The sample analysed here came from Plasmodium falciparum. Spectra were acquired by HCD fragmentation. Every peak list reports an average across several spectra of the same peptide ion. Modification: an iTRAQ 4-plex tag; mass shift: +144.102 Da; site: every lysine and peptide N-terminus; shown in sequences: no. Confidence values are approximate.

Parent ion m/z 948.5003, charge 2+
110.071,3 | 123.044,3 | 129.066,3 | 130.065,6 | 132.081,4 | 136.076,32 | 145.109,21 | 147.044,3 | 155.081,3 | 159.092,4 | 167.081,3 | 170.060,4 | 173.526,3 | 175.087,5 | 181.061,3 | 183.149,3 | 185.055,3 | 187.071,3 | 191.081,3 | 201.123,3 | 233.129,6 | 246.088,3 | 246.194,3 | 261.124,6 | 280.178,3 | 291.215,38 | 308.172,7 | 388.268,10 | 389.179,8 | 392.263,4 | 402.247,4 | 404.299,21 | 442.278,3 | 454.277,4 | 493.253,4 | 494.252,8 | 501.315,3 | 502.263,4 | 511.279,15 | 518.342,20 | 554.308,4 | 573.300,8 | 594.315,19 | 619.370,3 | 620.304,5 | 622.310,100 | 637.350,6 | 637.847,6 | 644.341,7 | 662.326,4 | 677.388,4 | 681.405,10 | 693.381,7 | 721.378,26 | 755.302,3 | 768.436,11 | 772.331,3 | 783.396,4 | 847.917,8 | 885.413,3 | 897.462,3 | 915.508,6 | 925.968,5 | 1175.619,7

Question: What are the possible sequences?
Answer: YWQVPYFSYNIK
Assignment confidence: 99%
Competing matches: none

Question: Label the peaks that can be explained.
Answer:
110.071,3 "?" | 123.044,3 "?" | 129.066,3 "?" | 130.065,6 "?" | 132.081,4 "?" | 136.076,32 "Y immonium" | 145.109,21 "tag ion" | 147.044,3 "?" | 155.081,3 "?" | 159.092,4 "W immonium" | 167.081,3 "?" | 170.060,4 "?" | 173.526,3 "?" | 175.087,5 "?" | 181.061,3 "?" | 183.149,3 "?" | 185.055,3 "?" | 187.071,3 "?" | 191.081,3 "?" | 201.123,3 "?" | 233.129,6 "internal PY-CO" | 246.088,3 "?" | 246.194,3 "?" | 261.124,6 "internal PY" | 280.178,3 "a1" | 291.215,38 "y1" | 308.172,7 "b1" | 388.268,10 "?" | 389.179,8 "?" | 392.263,4 "?" | 402.247,4 "?" | 404.299,21 "y2" | 442.278,3 "?" | 454.277,4 "?" | 493.253,4 "?" | 494.252,8 "b2" | 501.315,3 "y3-NH3" | 502.263,4 "?" | 511.279,15 "?" | 518.342,20 "y3" | 554.308,4 "?" | 573.300,8 "?" | 594.315,19 "a3" | 619.370,3 "?" | 620.304,5 "?" | 622.310,100 "b3" | 637.350,6 "?" | 637.847,6 "y9++" | 644.341,7 "?" | 662.326,4 "?" | 677.388,4 "?" | 681.405,10 "y4" | 693.381,7 "a4" | 721.378,26 "b4" | 755.302,3 "?" | 768.436,11 "y5" | 772.331,3 "internal PYFSYN" | 783.396,4 "?" | 847.917,8 "?" | 885.413,3 "?" | 897.462,3 "?" | 915.508,6 "y6" | 925.968,5 "?" | 1175.619,7 "y8"

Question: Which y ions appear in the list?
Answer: y1, y2, y3, y4, y5, y6, y8 and y9.